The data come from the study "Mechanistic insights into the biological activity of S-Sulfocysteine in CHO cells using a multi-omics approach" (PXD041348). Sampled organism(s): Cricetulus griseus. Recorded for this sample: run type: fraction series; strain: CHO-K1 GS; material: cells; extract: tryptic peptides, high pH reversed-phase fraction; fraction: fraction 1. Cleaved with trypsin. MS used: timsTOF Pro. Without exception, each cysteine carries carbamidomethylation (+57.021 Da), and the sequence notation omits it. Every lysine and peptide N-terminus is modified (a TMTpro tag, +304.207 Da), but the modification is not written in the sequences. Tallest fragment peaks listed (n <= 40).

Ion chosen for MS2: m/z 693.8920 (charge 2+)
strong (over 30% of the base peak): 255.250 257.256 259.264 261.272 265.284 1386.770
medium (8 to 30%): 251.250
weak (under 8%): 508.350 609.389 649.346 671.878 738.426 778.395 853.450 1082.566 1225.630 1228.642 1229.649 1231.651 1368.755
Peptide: GTADETGK
How sure: probable
Formula: C46[13C]14H101N11[15N]4O21 | Matched intensity: 33% | Backbone bonds with an ion: 4 of 7 | Stretches of unproven order: G1-A3, G7-K8
Peak assignments: {"y2": 508.350, "y3": 609.389, "y4": 738.426, "y5": 853.450, "b4": 649.346, "b5": 778.395, "prec": 1386.770}